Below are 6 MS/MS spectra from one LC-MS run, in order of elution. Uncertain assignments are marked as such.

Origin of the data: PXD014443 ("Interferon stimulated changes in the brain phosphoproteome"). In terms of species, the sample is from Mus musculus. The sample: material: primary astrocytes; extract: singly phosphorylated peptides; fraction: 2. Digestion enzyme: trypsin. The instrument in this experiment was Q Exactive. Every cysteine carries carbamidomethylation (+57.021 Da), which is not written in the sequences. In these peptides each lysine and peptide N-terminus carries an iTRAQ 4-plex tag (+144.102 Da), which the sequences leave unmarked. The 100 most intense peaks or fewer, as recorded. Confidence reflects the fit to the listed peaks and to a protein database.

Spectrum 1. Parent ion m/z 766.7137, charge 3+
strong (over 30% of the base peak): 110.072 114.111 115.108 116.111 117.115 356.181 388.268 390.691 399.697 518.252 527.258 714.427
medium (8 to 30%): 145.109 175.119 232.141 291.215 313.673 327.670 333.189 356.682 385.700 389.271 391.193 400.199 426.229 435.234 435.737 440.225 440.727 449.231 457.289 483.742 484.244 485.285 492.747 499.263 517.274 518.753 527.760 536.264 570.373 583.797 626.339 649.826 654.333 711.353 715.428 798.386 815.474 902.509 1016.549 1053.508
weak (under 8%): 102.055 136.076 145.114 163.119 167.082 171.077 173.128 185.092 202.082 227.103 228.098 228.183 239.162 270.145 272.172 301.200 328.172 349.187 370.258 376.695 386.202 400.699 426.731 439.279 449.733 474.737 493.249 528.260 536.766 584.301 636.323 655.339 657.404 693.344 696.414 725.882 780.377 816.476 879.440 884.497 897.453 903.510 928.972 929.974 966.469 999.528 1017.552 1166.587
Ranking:
1. STPSHGSVSSLNSTGSLS(ph)PK (0.95)
Chemical formula: C87[13C]6H157N26[15N]2O37P
Precursor neutral mass: 2297.119 Da
Peak annotations:
imm. H 110.072
reporter 114.111
reporter 115.108
reporter 116.111
reporter 117.115
cleaved tag 145.109
internal PS-H2O 167.082
internal PS 185.092
internal NS 202.082
b1 232.141
y1 291.215
b5++ 327.670
b5++ iso1 328.172
b2 333.189
b6++ 356.181
b6++ iso1 356.682
y2-H2O 370.258
y2 388.268
y2 iso1 389.271
b7-H2O++ 390.691
b7-H2O++ iso1 391.193
b7++ 399.697
b7++ iso1 400.199
b7++ iso2 400.699
b8-H2O++ 440.225
b8-H2O++ iso1 440.727
b8++ 449.231
b8++ iso1 449.733
y3-H3PO4 457.289
b9-H2O++ 483.742
b9-H2O++ iso1 484.244
b9++ 492.747
b9++ iso1 493.249
b4-H2O 499.263
b4 517.274
b10-H2O++ 527.258
b10-H2O++ iso1 527.760
b10-H2O++ iso2 528.260
b10++ 536.264
b10++ iso1 536.766
y4-H3PO4 570.373
b11-H2O++ 583.797
b11-H2O++ iso1 584.301
a5 626.339
b5-H2O 636.323
b12++ 649.826
b5 654.333
b5 iso1 655.339
y5-H3PO4 657.404
b13++ 693.344
b6 711.353
y6-H3PO4 714.427
y6-H3PO4 iso1 715.428
b7-H2O 780.377
b7 798.386
y7-H3PO4 815.474
y7-H3PO4 iso1 816.476
b8-H2O 879.440
b8 897.453
y8-H3PO4 902.509
y8-H3PO4 iso1 903.510
b9-H2O 966.469
y9-H3PO4 1016.549
y9-H3PO4 iso1 1017.552
b10-H2O 1053.508
b11-H2O 1166.587

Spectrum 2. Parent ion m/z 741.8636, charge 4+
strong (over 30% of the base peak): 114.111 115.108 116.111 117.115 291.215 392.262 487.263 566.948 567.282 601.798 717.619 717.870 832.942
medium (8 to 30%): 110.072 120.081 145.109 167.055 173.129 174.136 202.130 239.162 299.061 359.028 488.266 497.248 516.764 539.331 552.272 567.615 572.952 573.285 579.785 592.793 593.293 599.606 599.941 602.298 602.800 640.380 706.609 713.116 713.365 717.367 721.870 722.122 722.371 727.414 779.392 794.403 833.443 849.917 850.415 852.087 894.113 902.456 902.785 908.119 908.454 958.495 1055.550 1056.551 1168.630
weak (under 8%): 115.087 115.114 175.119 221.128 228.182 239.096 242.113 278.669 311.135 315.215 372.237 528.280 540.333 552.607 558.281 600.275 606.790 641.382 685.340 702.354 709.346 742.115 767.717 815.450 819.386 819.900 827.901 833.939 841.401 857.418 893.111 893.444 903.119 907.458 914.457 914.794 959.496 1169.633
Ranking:
1. GLGDQSSSRTS(ph)PGRADLPGSSSTFTK (0.65)
2. GLGDQSSSRT(ph)SPGRADLPGSSSTFTK (0.15)
3. GLGDQSS(ph)SRTSPGRADLPGSSSTFTK (0.10)
4. GLGDQSSS(ph)RTSPGRADLPGSSSTFTK (0.05)
Same sequence; the site is what is uncertain.
Precursor neutral mass: 2963.425 Da
Peak annotations (top candidate):
reporter 114.111
reporter 115.108
reporter 115.114
reporter 116.111
reporter 117.115
imm. F 120.081
cleaved tag 145.109
a1 174.136
b1 202.130
internal PGS 242.113
y1 291.215
b2 315.215
b3 372.237
y2 392.262
b4 487.263
b4 iso1 488.266
internal PGRAD 497.248
b9++ 516.764
y9++ 528.280
y3 539.331
y3 iso1 540.333
b10-H2O++ 558.281
b16+++ 599.606
b16+++ iso1 599.941
b16+++ iso2 600.275
b11-H3PO4++ 601.798
b11-H3PO4++ iso1 602.298
b11-H3PO4++ iso2 602.800
y4 640.380
y4 iso1 641.382
b6 702.354
p-H3PO4++++ 717.367
p-H3PO4++++ iso1 717.619
p-H3PO4++++ iso2 717.870
y5 727.414
y15++ 832.942
y15++ iso1 833.443
y15++ iso2 833.939
b15++ 841.401
b16-H3PO4++ 849.917
b16-H3PO4++ iso1 850.415
y8 958.495
y8 iso1 959.496
y9 1055.550
y9 iso1 1056.551
y10 1168.630
y10 iso1 1169.633

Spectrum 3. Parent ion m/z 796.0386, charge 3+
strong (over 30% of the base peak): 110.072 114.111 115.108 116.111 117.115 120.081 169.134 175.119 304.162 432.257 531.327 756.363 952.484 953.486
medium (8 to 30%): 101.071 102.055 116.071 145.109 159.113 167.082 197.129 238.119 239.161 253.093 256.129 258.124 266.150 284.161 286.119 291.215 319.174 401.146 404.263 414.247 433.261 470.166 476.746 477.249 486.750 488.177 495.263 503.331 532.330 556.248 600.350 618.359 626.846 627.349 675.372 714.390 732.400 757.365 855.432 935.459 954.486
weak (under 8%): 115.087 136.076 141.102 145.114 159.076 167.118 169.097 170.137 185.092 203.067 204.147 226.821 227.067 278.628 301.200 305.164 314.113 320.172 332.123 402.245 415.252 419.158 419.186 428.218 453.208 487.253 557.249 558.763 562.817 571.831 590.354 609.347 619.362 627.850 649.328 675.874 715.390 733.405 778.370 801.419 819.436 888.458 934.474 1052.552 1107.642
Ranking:
1. SSIVSNSS(ph)FDSVPVSLHDER (0.50)
2. SSIVSNSSFDS(ph)VPVSLHDER (0.45)
Same sequence; the site is what is uncertain.
Precursor neutral mass: 2385.094 Da
Peak annotations (top candidate):
imm. E 102.055
imm. H 110.072
reporter 114.111
reporter 115.108
reporter 116.111
reporter 117.115
imm. F 120.081
cleaved tag 145.109
internal VP-CO 169.134
internal VP-CO iso1 170.137
y1 175.119
internal VP 197.129
internal DS 203.067
a1 204.147
internal HD 253.093
internal SVP-H2O 266.150
y4++ 278.628
internal SVP 284.161
y2 304.162
y2 iso1 305.164
b2 319.174
a3 404.263
b3-H2O 414.247
b3-H2O iso1 415.252
y3 419.186
y7++ 428.218
b3 432.257
b3 iso1 433.261
internal SLHD 453.208
y8++ 476.746
y8++ iso1 477.249
a4 503.331
b4 531.327
b4 iso1 532.330
y4 556.248
y4 iso1 557.249
b5-H2O 600.350
b5 618.359
b5 iso1 619.362
internal PVSLHD 649.328
b6-H2O 714.390
b6-H2O iso1 715.390
b6 732.400
b6 iso1 733.405
y6 756.363
y6 iso1 757.365
b7-H2O 801.419
b7 819.436
y7 855.432
b8-H3PO4 888.458
y8-H2O 934.474
y8-NH3 935.459
y8 952.484
y8 iso1 953.486
y8 iso2 954.486

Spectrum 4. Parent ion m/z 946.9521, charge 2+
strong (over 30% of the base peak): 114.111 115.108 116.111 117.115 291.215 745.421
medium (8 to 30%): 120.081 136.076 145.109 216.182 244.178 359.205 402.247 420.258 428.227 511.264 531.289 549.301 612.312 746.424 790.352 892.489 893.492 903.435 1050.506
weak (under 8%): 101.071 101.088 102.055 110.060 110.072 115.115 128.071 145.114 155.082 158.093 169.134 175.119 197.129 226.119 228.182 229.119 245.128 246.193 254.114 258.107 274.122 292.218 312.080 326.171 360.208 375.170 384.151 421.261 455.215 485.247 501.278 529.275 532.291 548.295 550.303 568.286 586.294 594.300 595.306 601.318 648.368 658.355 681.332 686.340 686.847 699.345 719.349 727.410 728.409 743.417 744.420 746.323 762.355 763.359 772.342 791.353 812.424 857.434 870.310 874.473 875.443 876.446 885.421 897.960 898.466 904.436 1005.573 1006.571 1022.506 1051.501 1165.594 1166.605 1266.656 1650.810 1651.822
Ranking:
1. VDST(ph)TCLFPVEEK (0.65)
2. VDS(ph)TTCLFPVEEK (0.35)
Same sequence; the site is what is uncertain.
Precursor neutral mass: 1891.890 Da
Peak annotations (top candidate):
imm. E 102.055
reporter 114.111
reporter 115.108
reporter 115.115
reporter 116.111
reporter 117.115
imm. F 120.081
cleaved tag 145.109
internal PV-CO 169.134
internal PV 197.129
a1 216.182
internal VE 229.119
b1 244.178
internal FP 245.128
internal CL 274.122
y1 291.215
y1 iso1 292.218
internal PVE 326.171
b2 359.205
b2 iso1 360.208
internal TCL 375.170
y2-H2O 402.247
y2 420.258
y2 iso1 421.261
b3-H2O 428.227
internal PVEE 455.215
b4-H3PO4 529.275
y3-H2O 531.289
y3-H2O iso1 532.291
y3 549.301
y3 iso1 550.303
y4 648.368
y5-H2O 727.410
y5-H2O iso1 728.409
y5 745.421
y5 iso1 746.424
b6-H3PO4 790.352
b6-H3PO4 iso1 791.353
b6-H2O 870.310
y6-H2O 874.473
y6 892.489
y6 iso1 893.492
p-H3PO4++ 897.960
p-H3PO4++ iso1 898.466
b7-H3PO4 903.435
b7-H3PO4 iso1 904.436
y7 1005.573
y7 iso1 1006.571
b8-H3PO4 1050.506
b8-H3PO4 iso1 1051.501
y8 1165.594
y8 iso1 1166.605
y9 1266.656

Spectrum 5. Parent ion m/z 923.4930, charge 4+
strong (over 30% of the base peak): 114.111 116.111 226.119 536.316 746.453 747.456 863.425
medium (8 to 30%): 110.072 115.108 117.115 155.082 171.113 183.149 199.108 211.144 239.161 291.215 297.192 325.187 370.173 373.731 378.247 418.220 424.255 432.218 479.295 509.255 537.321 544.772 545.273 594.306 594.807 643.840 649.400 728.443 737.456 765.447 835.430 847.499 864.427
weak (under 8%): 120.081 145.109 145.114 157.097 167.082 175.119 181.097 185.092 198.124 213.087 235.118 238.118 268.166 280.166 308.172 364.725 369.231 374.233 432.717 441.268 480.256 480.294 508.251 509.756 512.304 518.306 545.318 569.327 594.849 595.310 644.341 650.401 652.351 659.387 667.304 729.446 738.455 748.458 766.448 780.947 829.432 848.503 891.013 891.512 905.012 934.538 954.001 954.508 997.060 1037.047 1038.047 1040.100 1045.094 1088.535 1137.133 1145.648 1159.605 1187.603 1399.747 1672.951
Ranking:
1. RAS(ph)AGPVPGAVVIAEGLHPSLPSPTGNSTPLGTSK (0.99)
Chemical formula: C153[13C]6H265N44[15N]2O52P
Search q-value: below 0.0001
Precursor neutral mass: 3689.943 Da
Peak annotations:
imm. H 110.072
reporter 114.111
reporter 115.108
reporter 116.111
reporter 117.115
cleaved tag 145.109
internal GP 155.082
internal PS-CO 157.097
internal PS-H2O 167.082
internal AV 171.113
internal PT-H2O 181.097
internal LP-CO 183.149
internal PS 185.092
internal PT 199.108
internal LP 211.144
internal AGP 226.119
internal HP 235.118
internal PLG 268.166
y1 291.215
internal GLH 308.172
internal AGPV 325.187
y6-H2O++ 364.725
internal PTGN 370.173
y6++ 373.731
y6++ iso1 374.233
y2 378.247
y7++ 424.255
b7++ 432.218
b7++ iso1 432.717
b3-H3PO4 441.268
y3 479.295
y3 iso1 480.294
b9++ 509.255
b9++ iso1 509.756
b4-H3PO4 512.304
y4-H2O 518.306
y4 536.316
y4 iso1 537.321
b10++ 544.772
b10++ iso1 545.273
b11-H3PO4++ 545.318
b5-H3PO4 569.327
b11++ 594.306
b11++ iso1 594.807
b12-H3PO4++ 594.849
b11++ iso2 595.310
b12++ 643.840
b12++ iso1 644.341
y5 649.400
y5 iso1 650.401
y12++ 652.351
b5 667.304
y6-H2O 728.443
y6-H2O iso1 729.446
y6 746.453
y6 iso1 747.456
y6 iso2 748.458
b7-H3PO4 765.447
b7-H3PO4 iso1 766.448
a7 835.430
y7 847.499
y7 iso1 848.503
b7 863.425
b7 iso1 864.427
b18-H3PO4++ 905.012
y8 934.538
b18++ 954.001
b18++ iso1 954.508
b20-H3PO4++ 997.060
b20-H2O++ 1037.047
y20-NH3++ 1038.047
b10 1088.535
b23-H3PO4++ 1145.648
a11 1159.605
b11 1187.603
b13 1399.747

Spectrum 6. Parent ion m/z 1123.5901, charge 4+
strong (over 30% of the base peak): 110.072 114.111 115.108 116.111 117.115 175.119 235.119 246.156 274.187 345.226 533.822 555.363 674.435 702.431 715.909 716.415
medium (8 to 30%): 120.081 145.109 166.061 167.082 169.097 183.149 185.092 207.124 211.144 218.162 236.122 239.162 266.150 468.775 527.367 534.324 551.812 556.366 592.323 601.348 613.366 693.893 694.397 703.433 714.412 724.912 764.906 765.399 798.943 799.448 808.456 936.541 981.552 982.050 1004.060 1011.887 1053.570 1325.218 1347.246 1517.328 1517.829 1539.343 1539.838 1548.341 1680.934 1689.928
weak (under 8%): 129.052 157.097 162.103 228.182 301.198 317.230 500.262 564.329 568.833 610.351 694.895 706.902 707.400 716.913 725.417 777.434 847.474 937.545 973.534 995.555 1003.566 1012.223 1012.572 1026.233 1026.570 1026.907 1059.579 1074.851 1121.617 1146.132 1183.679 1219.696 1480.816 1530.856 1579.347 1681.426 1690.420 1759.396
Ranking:
1. TVPLFPHPSVPSLS(ph)PTESKPALQPSPPTS(ph)PVRTPLEVR (0.40)
2. TVPLFPHPSVPS(ph)LSPTESKPALQPSPPTS(ph)PVRTPLEVR (0.10)
3. TVPLFPHPSVPSLSPTES(ph)KPALQPSPPTS(ph)PVRTPLEVR (0.10)
4. TVPLFPHPSVPSLS(ph)PTESKPALQPS(ph)PPTSPVRTPLEVR (0.05)
Same sequence; the site is what is uncertain.
Precursor neutral mass: 4490.331 Da
Peak annotations (top candidate):
imm. H 110.072
reporter 114.111
reporter 115.108
reporter 116.111
reporter 117.115
imm. F 120.081
cleaved tag 145.109
internal PS-CO 157.097
internal PS-H2O 167.082
internal PA 169.097
y1 175.119
internal PL-CO 183.149
internal PS 185.092
internal PH-CO 207.124
internal PL 211.144
a1 218.162
internal PH 235.119
internal PH iso1 236.122
b1 246.156
y2 274.187
a2 317.230
b2 345.226
b7++ 468.775
a4 527.367
y9++ 533.822
y9++ iso1 534.324
b9-H2O++ 551.812
b4 555.363
b4 iso1 556.366
internal PLFPH 592.323
b10-H2O++ 601.348
b10++ 610.351
y5 613.366
a5 674.435
b5 702.431
b5 iso1 703.433
y6 714.412
y13-H3PO4++ 715.909
y13-H3PO4++ iso1 716.415
y13-H3PO4++ iso2 716.913
b7 936.541
b7 iso1 937.545
y19-H3PO4++ 1012.572
b10 1219.696